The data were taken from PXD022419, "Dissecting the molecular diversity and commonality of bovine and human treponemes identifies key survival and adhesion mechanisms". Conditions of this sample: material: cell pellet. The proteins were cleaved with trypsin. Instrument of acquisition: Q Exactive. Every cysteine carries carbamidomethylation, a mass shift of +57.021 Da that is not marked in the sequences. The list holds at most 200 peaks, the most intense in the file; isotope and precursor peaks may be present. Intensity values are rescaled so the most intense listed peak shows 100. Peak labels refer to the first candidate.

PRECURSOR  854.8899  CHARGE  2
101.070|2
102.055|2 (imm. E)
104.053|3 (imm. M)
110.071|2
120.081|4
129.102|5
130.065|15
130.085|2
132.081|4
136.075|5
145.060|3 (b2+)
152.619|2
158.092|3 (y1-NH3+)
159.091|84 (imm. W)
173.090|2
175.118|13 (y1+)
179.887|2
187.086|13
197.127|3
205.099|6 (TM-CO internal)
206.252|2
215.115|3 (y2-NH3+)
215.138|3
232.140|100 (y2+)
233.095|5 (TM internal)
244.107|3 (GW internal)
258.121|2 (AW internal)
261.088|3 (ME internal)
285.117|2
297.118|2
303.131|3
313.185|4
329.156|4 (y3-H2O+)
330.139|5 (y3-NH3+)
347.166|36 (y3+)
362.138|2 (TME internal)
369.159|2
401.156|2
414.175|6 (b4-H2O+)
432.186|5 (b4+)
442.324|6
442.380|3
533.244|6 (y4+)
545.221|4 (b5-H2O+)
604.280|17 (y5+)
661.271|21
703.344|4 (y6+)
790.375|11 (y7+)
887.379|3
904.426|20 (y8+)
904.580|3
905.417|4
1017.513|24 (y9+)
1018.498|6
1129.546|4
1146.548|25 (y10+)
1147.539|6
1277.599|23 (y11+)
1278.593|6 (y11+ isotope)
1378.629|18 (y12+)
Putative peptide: SGWTMELNSVAWN(deam)GR (0.99)
Intensity explained: 76%
Backbone bonds with an ion: 13 of 14
Residues the ladder does not order: S1-G2